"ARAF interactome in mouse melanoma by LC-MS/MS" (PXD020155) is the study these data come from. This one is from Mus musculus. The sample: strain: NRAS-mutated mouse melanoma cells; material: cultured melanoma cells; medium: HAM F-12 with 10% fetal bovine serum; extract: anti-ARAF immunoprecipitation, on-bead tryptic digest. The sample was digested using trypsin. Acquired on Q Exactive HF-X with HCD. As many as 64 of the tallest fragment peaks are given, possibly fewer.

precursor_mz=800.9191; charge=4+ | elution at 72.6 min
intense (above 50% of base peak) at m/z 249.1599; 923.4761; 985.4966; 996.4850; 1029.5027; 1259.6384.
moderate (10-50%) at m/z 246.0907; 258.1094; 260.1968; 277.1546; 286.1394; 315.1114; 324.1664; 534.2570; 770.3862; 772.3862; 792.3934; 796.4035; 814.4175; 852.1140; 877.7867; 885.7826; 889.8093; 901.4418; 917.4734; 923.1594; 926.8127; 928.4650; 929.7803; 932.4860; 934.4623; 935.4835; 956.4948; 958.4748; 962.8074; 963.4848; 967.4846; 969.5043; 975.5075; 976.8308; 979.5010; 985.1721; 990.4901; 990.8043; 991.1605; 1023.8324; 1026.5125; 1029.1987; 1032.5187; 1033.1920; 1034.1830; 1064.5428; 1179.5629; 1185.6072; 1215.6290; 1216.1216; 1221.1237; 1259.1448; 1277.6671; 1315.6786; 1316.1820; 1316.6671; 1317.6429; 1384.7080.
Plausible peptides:
1. LYEQILAENEKLKAQLHDTNMELTDLK (confidence 0.90)
Mods: none
Formula: C140H230N36O47S
Mass error: +1.2 ppm
Explained intensity: 29%
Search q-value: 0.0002
From protein: Protein phosphatase 1 regulatory subunit 12A (Ppp1r12a, Q9DBR7)
Observed mass: 3199.647 Da
Explained peaks: 249.16 -> a2, 852.11 -> y22^3+, 277.15 -> b2, 975.51 -> y25^3+, 814.42 -> y21^3+, 260.20 -> y2, 889.81 -> y23^3+, 1221.12 -> y21^2+, 1064.54 -> y9, 1179.56 -> y10, 1277.67 -> y22^2+, 1185.61 -> y20^2+, 963.48 -> y8, 935.48 -> y16^2+, 932.49 -> y24^3+, 770.39 -> y13-18^2+, 534.26 -> b4